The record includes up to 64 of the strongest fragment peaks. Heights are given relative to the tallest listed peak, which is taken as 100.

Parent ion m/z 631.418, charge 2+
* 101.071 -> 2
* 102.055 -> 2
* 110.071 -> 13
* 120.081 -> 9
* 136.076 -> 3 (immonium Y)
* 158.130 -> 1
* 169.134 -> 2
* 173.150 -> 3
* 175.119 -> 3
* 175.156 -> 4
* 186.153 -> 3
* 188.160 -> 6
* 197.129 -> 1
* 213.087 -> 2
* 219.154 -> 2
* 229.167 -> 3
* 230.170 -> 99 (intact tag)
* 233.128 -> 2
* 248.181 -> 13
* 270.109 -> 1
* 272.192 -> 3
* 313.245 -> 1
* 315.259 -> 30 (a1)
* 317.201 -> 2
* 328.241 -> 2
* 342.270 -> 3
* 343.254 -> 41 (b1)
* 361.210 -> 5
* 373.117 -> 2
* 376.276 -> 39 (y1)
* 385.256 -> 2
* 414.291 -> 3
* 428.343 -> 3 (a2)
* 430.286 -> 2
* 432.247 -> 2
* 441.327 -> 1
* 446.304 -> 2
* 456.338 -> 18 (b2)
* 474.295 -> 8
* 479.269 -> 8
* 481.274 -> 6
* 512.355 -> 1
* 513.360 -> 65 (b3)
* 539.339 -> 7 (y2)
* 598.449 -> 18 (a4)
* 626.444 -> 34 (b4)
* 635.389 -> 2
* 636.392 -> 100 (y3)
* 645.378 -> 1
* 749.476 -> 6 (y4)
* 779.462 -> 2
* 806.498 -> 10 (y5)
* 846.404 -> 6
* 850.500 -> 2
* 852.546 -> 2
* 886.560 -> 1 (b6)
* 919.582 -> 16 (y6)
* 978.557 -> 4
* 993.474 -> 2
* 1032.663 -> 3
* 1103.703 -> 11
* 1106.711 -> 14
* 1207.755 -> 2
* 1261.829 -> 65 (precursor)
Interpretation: (+229.16)-ILGIPYK(+229.16) [98%]
Elemental formula: C56[13C]8H106N10[15N]2O13
Monoisotopic mass: 1260.8211 Da
Cleavages seen: 6 of 6
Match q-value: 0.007
From protein: Serpin B13 (SERPINB13, Q9UIV8)
Residues: 232-238
Protein's organism: Homo sapiens
Measured neutral mass: 1260.821 Da

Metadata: The sample comes from Homo sapiens. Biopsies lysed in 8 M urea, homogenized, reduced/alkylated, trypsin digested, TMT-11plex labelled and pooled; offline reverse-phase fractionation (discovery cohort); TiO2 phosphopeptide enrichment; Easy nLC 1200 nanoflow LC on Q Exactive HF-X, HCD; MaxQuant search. Sample conditions: material: esophageal biopsy; multiplexed: Barrett's esophagus, paired adjacent normal and non-Barrett's control biopsies. Protease for the digest: trypsin. Instrument | Q Exactive HF-X. Fragment m/z values are singly charged equivalents where a charge could be assigned, and as recorded otherwise.